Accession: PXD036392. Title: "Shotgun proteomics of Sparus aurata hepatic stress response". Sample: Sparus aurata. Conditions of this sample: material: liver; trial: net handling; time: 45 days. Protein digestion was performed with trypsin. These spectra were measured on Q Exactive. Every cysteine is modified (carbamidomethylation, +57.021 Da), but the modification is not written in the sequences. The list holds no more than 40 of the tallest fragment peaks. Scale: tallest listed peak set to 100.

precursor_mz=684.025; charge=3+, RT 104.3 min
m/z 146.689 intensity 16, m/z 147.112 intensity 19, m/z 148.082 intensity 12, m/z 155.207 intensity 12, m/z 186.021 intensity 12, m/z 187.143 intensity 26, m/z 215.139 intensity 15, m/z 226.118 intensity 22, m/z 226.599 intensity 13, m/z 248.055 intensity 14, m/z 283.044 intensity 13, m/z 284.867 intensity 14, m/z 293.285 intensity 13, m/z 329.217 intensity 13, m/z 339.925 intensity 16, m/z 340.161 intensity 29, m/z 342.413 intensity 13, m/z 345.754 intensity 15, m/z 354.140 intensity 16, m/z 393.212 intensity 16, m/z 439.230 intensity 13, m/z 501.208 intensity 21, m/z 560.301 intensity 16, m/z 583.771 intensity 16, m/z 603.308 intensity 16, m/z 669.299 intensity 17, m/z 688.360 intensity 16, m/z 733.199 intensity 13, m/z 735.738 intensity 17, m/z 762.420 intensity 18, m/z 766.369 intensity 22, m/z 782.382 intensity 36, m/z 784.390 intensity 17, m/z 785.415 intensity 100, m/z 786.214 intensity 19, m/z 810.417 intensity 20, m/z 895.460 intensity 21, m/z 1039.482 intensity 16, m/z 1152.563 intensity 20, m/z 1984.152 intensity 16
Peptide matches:
- SEHFPALLEAGLPQNVAEK | 99%
Formula: C92H144N24O29
Explained intensity: 47%
From protein: Synaptotagmin binding, cytoplasmic RNA interacting protein (SYNCRIP, A0A671U0E9)
Assigned peaks:
m/z 146.689 intensity 16 ann ?, m/z 147.112 intensity 19 ann y1, m/z 148.082 intensity 12 ann ?, m/z 155.207 intensity 12 ann ?, m/z 186.021 intensity 12 ann ?, m/z 187.143 intensity 26 ann ?, m/z 215.139 intensity 15 ann ?, m/z 226.118 intensity 22 ann int PQ, m/z 226.599 intensity 13 ann ?, m/z 248.055 intensity 14 ann ?, m/z 283.044 intensity 13 ann ?, m/z 284.867 intensity 14 ann ?, m/z 293.285 intensity 13 ann ?, m/z 329.217 intensity 13 ann ?, m/z 339.925 intensity 16 ann ?, m/z 340.161 intensity 29 ann int PQN, m/z 342.413 intensity 13 ann ?, m/z 345.754 intensity 15 ann ?, m/z 354.140 intensity 16 ann b3, m/z 393.212 intensity 16 ann y7^2, m/z 439.230 intensity 13 ann b8-18^2, m/z 501.208 intensity 21 ann b4, m/z 560.301 intensity 16 ann y5, m/z 583.771 intensity 16 ann ?, m/z 603.308 intensity 16 ann ?, m/z 669.299 intensity 17 ann b6, m/z 688.360 intensity 16 ann y6, m/z 733.199 intensity 13 ann ?, m/z 735.738 intensity 17 ann ?, m/z 762.420 intensity 18 ann ?, m/z 766.369 intensity 22 ann ?, m/z 782.382 intensity 36 ann b7, m/z 784.390 intensity 17 ann ?, m/z 785.415 intensity 100 ann y7, m/z 786.214 intensity 19 ann ?, m/z 810.417 intensity 20 ann ?, m/z 895.460 intensity 21 ann b8, m/z 1039.482 intensity 16 ann ?, m/z 1152.563 intensity 20 ann b11, m/z 1984.152 intensity 16 ann ?